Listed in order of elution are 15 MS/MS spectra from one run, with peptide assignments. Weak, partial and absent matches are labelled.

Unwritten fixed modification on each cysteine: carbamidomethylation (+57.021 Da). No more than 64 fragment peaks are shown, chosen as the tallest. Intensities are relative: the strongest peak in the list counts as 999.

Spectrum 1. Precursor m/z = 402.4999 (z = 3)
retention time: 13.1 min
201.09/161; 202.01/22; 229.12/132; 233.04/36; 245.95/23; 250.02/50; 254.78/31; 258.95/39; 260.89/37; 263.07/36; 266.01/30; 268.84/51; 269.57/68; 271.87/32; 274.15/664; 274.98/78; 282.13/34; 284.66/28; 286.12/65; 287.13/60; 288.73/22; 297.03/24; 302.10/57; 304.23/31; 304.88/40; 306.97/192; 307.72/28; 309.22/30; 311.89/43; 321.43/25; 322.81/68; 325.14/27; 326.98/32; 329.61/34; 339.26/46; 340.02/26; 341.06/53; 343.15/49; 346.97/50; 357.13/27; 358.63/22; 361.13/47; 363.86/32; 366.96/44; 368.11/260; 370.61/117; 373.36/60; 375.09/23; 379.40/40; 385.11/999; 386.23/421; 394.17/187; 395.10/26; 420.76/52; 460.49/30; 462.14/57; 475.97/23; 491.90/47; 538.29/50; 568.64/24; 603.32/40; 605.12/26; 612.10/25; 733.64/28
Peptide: not identified
Precursor neutral mass: 1204.478 Da

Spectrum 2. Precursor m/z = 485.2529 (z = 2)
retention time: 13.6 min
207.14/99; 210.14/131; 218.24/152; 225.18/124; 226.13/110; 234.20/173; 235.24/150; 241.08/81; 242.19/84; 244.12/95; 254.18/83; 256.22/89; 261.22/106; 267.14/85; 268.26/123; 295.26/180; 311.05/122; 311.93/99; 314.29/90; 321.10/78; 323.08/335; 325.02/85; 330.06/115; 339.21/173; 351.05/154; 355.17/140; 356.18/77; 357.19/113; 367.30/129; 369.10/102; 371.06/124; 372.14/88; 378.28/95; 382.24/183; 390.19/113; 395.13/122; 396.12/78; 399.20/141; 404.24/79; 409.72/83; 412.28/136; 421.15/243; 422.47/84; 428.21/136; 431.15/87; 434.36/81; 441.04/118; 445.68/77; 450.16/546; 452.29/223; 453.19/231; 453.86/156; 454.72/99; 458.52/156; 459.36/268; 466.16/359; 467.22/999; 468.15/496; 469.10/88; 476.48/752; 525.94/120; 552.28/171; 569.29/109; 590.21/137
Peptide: unassigned
Precursor neutral mass: 968.491 Da

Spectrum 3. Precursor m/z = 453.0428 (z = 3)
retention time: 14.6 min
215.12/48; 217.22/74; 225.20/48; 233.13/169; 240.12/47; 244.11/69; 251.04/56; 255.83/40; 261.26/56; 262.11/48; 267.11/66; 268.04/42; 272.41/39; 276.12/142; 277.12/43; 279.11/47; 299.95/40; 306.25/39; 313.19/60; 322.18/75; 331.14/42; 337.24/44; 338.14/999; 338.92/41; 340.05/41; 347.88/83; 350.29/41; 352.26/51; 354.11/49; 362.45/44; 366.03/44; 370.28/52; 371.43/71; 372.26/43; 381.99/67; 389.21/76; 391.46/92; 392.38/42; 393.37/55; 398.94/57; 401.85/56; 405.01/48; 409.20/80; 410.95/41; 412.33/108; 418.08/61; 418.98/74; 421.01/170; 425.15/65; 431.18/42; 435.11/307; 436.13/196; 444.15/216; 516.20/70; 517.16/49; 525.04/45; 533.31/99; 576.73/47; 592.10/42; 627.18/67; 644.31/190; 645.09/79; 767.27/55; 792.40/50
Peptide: none found
Precursor neutral mass: 1356.107 Da

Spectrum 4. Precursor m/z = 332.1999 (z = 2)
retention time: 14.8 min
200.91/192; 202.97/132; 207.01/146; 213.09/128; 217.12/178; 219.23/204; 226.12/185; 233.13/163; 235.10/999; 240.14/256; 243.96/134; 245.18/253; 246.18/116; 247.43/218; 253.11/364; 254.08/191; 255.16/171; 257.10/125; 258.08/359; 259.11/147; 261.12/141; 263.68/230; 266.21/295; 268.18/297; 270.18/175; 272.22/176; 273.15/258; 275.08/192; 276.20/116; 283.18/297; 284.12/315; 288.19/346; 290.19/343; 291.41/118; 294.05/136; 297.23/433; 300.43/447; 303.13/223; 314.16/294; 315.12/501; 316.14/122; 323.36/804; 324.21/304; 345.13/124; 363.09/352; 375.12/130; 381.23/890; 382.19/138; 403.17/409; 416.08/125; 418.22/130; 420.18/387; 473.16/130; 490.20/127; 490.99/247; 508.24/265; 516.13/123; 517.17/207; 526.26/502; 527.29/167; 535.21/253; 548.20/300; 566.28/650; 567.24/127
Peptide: unassigned
Precursor neutral mass: 662.385 Da

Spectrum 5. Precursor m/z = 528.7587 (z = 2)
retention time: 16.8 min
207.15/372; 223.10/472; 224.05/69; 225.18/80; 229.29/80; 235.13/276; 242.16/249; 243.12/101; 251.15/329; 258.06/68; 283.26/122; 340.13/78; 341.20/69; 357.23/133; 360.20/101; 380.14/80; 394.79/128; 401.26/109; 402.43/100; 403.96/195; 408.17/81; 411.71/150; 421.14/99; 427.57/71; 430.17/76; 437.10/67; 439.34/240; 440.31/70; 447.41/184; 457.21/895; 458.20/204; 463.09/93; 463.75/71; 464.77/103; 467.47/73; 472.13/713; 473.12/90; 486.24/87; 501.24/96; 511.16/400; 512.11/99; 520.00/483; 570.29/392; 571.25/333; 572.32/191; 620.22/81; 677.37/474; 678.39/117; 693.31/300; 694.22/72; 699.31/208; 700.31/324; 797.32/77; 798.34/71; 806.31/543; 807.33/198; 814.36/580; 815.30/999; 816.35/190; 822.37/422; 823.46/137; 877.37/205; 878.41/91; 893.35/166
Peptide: unknown
Precursor neutral mass: 1055.503 Da

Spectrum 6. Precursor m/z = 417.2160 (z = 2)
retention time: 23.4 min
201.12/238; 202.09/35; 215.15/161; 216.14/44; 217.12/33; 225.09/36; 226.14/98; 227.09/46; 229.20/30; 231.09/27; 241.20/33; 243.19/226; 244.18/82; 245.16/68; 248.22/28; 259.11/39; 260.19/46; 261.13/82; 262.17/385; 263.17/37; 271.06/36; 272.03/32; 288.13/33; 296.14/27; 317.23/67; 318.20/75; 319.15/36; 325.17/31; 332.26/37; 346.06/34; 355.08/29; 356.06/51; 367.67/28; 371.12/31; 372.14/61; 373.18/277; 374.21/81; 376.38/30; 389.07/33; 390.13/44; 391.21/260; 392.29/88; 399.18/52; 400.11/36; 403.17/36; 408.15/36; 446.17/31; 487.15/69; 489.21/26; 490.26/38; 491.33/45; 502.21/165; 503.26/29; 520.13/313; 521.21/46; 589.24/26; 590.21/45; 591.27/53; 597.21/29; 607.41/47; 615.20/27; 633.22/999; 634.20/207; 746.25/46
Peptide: SLLEEDK
How sure: 85%
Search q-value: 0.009
Organism: Bacillus subtilis
Precursor neutral mass: 832.417 Da
Residues whose order the peaks leave open: S1-L2, D6-K7
Ion assignments:
201.12/238 "b2"; 202.09/35 "?"; 215.15/161 "?"; 216.14/44 "?"; 217.12/33 "?"; 225.09/36 "?"; 226.14/98 "?"; 227.09/46 "?"; 229.20/30 "?"; 231.09/27 "?"; 241.20/33 "?"; 243.19/226 "?"; 244.18/82 "?"; 245.16/68 "?"; 248.22/28 "?"; 259.11/39 "?"; 260.19/46 "?"; 261.13/82 "?"; 262.17/385 "y2"; 263.17/37 "?"; 271.06/36 "?"; 272.03/32 "?"; 288.13/33 "?"; 296.14/27 "b3-H2O"; 317.23/67 "?"; 318.20/75 "?"; 319.15/36 "?"; 325.17/31 "?"; 332.26/37 "?"; 346.06/34 "?"; 355.08/29 "?"; 356.06/51 "?"; 367.67/28 "?"; 371.12/31 "?"; 372.14/61 "?"; 373.18/277 "y3-H2O"; 374.21/81 "y3-H2O iso1"; 376.38/30 "?"; 389.07/33 "?"; 390.13/44 "?"; 391.21/260 "y3"; 392.29/88 "y3 iso1"; 399.18/52 "?"; 400.11/36 "?"; 403.17/36 "?"; 408.15/36 "?"; 446.17/31 "?"; 487.15/69 "?"; 489.21/26 "?"; 490.26/38 "?"; 491.33/45 "?"; 502.21/165 "y4-H2O"; 503.26/29 "?"; 520.13/313 "y4"; 521.21/46 "y4 iso1"; 589.24/26 "?"; 590.21/45 "?"; 591.27/53 "?"; 597.21/29 "?"; 607.41/47 "?"; 615.20/27 "?"; 633.22/999 "y5"; 634.20/207 "y5 iso1"; 746.25/46 "?"

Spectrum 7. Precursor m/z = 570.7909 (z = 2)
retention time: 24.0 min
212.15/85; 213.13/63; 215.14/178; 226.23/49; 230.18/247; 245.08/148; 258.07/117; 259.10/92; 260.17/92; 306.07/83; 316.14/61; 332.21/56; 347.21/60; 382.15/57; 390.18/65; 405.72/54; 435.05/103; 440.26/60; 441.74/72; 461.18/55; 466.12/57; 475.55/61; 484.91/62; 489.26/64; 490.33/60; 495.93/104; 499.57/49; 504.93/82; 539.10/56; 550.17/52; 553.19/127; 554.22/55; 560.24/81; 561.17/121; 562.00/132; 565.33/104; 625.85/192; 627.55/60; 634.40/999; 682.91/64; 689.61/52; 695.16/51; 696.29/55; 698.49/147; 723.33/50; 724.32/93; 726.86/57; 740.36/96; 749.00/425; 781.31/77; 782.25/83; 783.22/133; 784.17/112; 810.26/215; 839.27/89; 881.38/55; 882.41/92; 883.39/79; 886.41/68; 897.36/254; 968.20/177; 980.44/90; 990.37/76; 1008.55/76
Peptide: unknown
Precursor neutral mass: 1139.567 Da

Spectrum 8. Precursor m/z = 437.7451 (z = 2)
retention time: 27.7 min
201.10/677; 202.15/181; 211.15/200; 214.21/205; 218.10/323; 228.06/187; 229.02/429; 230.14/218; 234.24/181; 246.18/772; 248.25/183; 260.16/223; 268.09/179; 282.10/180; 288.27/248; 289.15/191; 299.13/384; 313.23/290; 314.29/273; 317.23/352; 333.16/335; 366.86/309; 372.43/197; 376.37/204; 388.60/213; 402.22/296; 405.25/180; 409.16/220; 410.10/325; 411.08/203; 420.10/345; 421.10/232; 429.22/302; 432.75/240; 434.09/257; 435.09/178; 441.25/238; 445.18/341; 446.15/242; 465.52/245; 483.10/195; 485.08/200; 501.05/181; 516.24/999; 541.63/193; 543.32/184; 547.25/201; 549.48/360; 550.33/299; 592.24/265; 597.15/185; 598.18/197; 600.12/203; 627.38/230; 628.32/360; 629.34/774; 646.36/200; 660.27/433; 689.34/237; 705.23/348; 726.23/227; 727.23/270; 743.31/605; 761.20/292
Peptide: MNIAQVAK
How sure: 90%
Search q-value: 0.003
Organism: Bacillus subtilis
Precursor neutral mass: 873.476 Da
Residues whose order the peaks leave open: A7-K8
Ion assignments:
201.10/677 "?"; 202.15/181 "?"; 211.15/200 "?"; 214.21/205 "?"; 218.10/323 "y2"; 228.06/187 "b2-H2O"; 229.02/429 "b2-NH3"; 230.14/218 "?"; 234.24/181 "?"; 246.18/772 "b2"; 248.25/183 "?"; 260.16/223 "?"; 268.09/179 "?"; 282.10/180 "?"; 288.27/248 "?"; 289.15/191 "?"; 299.13/384 "y3-H2O"; 313.23/290 "?"; 314.29/273 "?"; 317.23/352 "y3"; 333.16/335 "?"; 366.86/309 "?"; 372.43/197 "?"; 376.37/204 "?"; 388.60/213 "?"; 402.22/296 "?"; 405.25/180 "?"; 409.16/220 "?"; 410.10/325 "?"; 411.08/203 "?"; 420.10/345 "?"; 421.10/232 "?"; 429.22/302 "?"; 432.75/240 "?"; 434.09/257 "?"; 435.09/178 "?"; 441.25/238 "?"; 445.18/341 "y4"; 446.15/242 "?"; 465.52/245 "?"; 483.10/195 "?"; 485.08/200 "?"; 501.05/181 "?"; 516.24/999 "y5"; 541.63/193 "?"; 543.32/184 "?"; 547.25/201 "?"; 549.48/360 "?"; 550.33/299 "?"; 592.24/265 "?"; 597.15/185 "?"; 598.18/197 "?"; 600.12/203 "?"; 627.38/230 "?"; 628.32/360 "?"; 629.34/774 "y6"; 646.36/200 "?"; 660.27/433 "?"; 689.34/237 "?"; 705.23/348 "?"; 726.23/227 "?"; 727.23/270 "?"; 743.31/605 "y7"; 761.20/292 "?"

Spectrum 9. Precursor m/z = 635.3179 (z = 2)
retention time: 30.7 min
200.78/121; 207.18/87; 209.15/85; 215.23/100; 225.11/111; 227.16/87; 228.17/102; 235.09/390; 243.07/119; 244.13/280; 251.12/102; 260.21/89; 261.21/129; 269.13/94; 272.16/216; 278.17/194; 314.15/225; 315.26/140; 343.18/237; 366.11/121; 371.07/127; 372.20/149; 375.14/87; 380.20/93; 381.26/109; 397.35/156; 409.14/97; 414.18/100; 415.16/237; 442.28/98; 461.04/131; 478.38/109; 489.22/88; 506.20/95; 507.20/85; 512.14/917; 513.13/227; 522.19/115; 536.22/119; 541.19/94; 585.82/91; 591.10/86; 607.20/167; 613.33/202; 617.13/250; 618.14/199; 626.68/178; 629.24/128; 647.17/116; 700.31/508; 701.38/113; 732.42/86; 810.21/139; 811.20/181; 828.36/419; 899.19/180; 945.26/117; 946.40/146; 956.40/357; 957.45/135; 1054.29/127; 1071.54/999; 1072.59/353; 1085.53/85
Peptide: no reliable match
Precursor neutral mass: 1268.621 Da

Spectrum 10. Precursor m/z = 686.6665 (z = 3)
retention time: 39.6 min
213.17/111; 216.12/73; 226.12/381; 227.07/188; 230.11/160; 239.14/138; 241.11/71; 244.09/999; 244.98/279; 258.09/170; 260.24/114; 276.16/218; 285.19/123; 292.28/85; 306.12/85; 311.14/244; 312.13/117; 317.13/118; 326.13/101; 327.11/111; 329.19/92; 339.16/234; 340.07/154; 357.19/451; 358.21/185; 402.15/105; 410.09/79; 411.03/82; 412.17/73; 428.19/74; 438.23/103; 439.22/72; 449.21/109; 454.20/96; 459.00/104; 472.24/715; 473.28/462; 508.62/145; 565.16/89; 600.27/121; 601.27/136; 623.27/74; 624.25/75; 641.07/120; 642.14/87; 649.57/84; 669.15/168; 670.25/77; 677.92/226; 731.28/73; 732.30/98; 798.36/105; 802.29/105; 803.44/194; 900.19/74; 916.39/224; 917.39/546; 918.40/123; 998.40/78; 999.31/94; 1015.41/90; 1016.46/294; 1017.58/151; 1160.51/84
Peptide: NDSFALLHYSVEEDYKK
How sure: 50%
Precursor neutral mass: 2056.978 Da
Ion assignments:
213.17/111 "?"; 216.12/73 "?"; 226.12/381 "?"; 227.07/188 "?"; 230.11/160 "b2"; 239.14/138 "?"; 241.11/71 "?"; 244.09/999 "?"; 244.98/279 "?"; 258.09/170 "y2-NH3"; 260.24/114 "?"; 276.16/218 "?"; 285.19/123 "?"; 292.28/85 "?"; 306.12/85 "?"; 311.14/244 "?"; 312.13/117 "?"; 317.13/118 "b3"; 326.13/101 "?"; 327.11/111 "?"; 329.19/92 "?"; 339.16/234 "?"; 340.07/154 "?"; 357.19/451 "?"; 358.21/185 "?"; 402.15/105 "?"; 410.09/79 "?"; 411.03/82 "?"; 412.17/73 "?"; 428.19/74 "?"; 438.23/103 "y3"; 439.22/72 "?"; 449.21/109 "?"; 454.20/96 "?"; 459.00/104 "?"; 472.24/715 "?"; 473.28/462 "?"; 508.62/145 "?"; 565.16/89 "?"; 600.27/121 "?"; 601.27/136 "?"; 623.27/74 "?"; 624.25/75 "b11 2+"; 641.07/120 "?"; 642.14/87 "?"; 649.57/84 "y10 2+"; 669.15/168 "?"; 670.25/77 "?"; 677.92/226 "?"; 731.28/73 "?"; 732.30/98 "?"; 798.36/105 "y13 2+"; 802.29/105 "?"; 803.44/194 "?"; 900.19/74 "?"; 916.39/224 "?"; 917.39/546 "?"; 918.40/123 "?"; 998.40/78 "?"; 999.31/94 "?"; 1015.41/90 "?"; 1016.46/294 "?"; 1017.58/151 "?"; 1160.51/84 "y9"

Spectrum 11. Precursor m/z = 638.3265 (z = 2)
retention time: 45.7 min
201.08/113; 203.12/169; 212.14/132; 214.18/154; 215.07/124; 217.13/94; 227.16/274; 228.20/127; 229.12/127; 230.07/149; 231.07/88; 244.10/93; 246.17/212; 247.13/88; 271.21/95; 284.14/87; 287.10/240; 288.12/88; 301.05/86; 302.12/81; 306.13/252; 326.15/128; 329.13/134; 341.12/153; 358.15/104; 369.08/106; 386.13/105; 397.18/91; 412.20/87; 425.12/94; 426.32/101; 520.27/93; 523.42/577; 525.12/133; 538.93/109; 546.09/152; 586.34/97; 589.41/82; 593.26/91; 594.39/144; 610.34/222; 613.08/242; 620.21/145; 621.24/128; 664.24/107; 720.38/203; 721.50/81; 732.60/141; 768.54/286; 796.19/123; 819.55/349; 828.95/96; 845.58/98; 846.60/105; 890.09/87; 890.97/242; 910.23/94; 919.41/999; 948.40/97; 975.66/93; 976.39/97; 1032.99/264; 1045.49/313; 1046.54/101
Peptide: VMPEVSLVDMR
How sure: 90%
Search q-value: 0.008
Organism: Bacillus subtilis
Precursor neutral mass: 1274.638 Da
Residues whose order the peaks leave open: V1-M2, S6-L7, V8-D9, M10-R11
Ion assignments:
201.08/113 "?"; 203.12/169 "a2"; 212.14/132 "?"; 214.18/154 "?"; 215.07/124 "?"; 217.13/94 "?"; 227.16/274 "?"; 228.20/127 "?"; 229.12/127 "?"; 230.07/149 "?"; 231.07/88 "?"; 244.10/93 "?"; 246.17/212 "?"; 247.13/88 "?"; 271.21/95 "?"; 284.14/87 "?"; 287.10/240 "?"; 288.12/88 "?"; 301.05/86 "?"; 302.12/81 "?"; 306.13/252 "y2"; 326.15/128 "?"; 329.13/134 "?"; 341.12/153 "?"; 358.15/104 "?"; 369.08/106 "?"; 386.13/105 "?"; 397.18/91 "?"; 412.20/87 "?"; 425.12/94 "?"; 426.32/101 "?"; 520.27/93 "y4"; 523.42/577 "y9 2+"; 525.12/133 "?"; 538.93/109 "?"; 546.09/152 "?"; 586.34/97 "?"; 589.41/82 "?"; 593.26/91 "?"; 594.39/144 "?"; 610.34/222 "?"; 613.08/242 "?"; 620.21/145 "?"; 621.24/128 "?"; 664.24/107 "?"; 720.38/203 "y6"; 721.50/81 "y6 iso1"; 732.60/141 "?"; 768.54/286 "?"; 796.19/123 "?"; 819.55/349 "y7"; 828.95/96 "?"; 845.58/98 "?"; 846.60/105 "?"; 890.09/87 "?"; 890.97/242 "?"; 910.23/94 "?"; 919.41/999 "?"; 948.40/97 "y8"; 975.66/93 "?"; 976.39/97 "?"; 1032.99/264 "?"; 1045.49/313 "y9"; 1046.54/101 "y9 iso1"

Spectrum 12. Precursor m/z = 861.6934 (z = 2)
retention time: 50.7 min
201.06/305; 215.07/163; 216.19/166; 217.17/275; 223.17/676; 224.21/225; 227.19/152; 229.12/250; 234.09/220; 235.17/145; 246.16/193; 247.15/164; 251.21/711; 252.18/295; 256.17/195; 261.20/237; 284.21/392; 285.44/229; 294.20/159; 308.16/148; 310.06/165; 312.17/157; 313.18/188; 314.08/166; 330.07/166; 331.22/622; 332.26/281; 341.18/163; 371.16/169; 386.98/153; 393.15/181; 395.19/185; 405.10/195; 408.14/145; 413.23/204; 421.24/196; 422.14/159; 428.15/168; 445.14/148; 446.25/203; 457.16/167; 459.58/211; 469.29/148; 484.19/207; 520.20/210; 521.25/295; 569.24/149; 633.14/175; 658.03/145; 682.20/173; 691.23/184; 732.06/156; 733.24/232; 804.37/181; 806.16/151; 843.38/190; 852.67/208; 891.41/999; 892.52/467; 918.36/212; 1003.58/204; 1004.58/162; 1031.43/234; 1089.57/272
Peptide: no reliable match
Precursor neutral mass: 1721.372 Da

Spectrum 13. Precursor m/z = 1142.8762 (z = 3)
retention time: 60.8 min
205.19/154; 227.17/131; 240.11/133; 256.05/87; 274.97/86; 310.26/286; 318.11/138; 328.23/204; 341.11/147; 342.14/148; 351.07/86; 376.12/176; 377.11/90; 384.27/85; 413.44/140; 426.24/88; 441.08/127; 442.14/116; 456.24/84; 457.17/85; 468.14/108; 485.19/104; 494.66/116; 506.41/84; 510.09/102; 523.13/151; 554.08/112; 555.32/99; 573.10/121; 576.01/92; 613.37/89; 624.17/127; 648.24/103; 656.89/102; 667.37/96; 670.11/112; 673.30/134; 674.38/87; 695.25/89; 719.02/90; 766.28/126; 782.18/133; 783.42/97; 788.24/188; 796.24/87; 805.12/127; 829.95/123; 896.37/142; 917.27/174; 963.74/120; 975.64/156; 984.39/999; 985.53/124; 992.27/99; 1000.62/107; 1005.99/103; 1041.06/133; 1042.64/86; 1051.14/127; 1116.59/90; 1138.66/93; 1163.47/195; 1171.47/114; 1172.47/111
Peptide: LDVLINNIPGGAPDTFDNCNIDDM[Oxidation]TATFTQK
How sure: 80%
Precursor neutral mass: 3425.607 Da
Ion assignments:
205.19/154 "?"; 227.17/131 "?"; 240.11/133 "?"; 256.05/87 "?"; 274.97/86 "y2"; 310.26/286 "?"; 318.11/138 "?"; 328.23/204 "?"; 341.11/147 "?"; 342.14/148 "?"; 351.07/86 "?"; 376.12/176 "y3"; 377.11/90 "?"; 384.27/85 "?"; 413.44/140 "?"; 426.24/88 "?"; 441.08/127 "b4"; 442.14/116 "?"; 456.24/84 "?"; 457.17/85 "?"; 468.14/108 "?"; 485.19/104 "?"; 494.66/116 "?"; 506.41/84 "?"; 510.09/102 "?"; 523.13/151 "y4"; 554.08/112 "?"; 555.32/99 "?"; 573.10/121 "?"; 576.01/92 "?"; 613.37/89 "?"; 624.17/127 "y5"; 648.24/103 "?"; 656.89/102 "?"; 667.37/96 "?"; 670.11/112 "?"; 673.30/134 "?"; 674.38/87 "?"; 695.25/89 "y6"; 719.02/90 "?"; 766.28/126 "?"; 782.18/133 "?"; 783.42/97 "?"; 788.24/188 "?"; 796.24/87 "y7"; 805.12/127 "?"; 829.95/123 "?"; 896.37/142 "?"; 917.27/174 "?"; 963.74/120 "?"; 975.64/156 "?"; 984.39/999 "?"; 985.53/124 "?"; 992.27/99 "?"; 1000.62/107 "?"; 1005.99/103 "?"; 1041.06/133 "?"; 1042.64/86 "?"; 1051.14/127 "?"; 1116.59/90 "?"; 1138.66/93 "?"; 1163.47/195 "?"; 1171.47/114 "?"; 1172.47/111 "?"

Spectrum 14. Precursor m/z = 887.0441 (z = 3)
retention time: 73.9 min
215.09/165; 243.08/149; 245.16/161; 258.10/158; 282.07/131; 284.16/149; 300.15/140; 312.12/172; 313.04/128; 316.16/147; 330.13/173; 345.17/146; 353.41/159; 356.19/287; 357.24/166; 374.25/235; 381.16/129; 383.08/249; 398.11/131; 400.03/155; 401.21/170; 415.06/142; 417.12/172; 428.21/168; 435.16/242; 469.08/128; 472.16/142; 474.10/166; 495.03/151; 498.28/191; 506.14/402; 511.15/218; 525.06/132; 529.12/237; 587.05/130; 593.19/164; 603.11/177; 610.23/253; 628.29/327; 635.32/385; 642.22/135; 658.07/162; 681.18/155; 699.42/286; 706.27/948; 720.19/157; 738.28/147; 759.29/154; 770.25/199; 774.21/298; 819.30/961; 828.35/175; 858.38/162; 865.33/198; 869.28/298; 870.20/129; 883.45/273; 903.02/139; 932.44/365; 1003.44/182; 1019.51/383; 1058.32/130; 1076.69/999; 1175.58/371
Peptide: not identified
Precursor neutral mass: 2658.110 Da

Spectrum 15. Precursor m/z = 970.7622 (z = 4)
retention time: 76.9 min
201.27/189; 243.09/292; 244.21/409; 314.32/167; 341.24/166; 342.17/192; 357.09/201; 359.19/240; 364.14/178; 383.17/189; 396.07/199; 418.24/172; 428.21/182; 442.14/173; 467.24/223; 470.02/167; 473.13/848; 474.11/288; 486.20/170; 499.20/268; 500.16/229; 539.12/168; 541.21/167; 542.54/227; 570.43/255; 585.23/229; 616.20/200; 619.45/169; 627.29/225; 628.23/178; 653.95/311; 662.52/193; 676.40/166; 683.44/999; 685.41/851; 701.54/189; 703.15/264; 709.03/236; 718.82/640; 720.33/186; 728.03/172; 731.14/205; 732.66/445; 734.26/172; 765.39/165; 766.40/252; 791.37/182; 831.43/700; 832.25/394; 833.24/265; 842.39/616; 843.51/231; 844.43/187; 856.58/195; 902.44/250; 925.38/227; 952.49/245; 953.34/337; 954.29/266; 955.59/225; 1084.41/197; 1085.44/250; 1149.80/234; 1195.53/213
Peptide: none found
Precursor neutral mass: 3879.020 Da

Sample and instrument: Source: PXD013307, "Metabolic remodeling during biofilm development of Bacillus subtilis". This one is from Bacillus subtilis subsp. subtilis NCIB 3610 = ATCC 6051 = DSM 10. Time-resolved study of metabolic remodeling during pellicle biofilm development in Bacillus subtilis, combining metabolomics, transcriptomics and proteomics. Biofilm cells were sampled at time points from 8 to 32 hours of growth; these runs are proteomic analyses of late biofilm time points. Sample details: strain: NCIB 3610; material: pellicle biofilm cells; time: 32 h. Proteolysis was carried out with trypsin. The spectra were recorded with HCD fragmentation. Fragment tolerance: 0.5 m/z.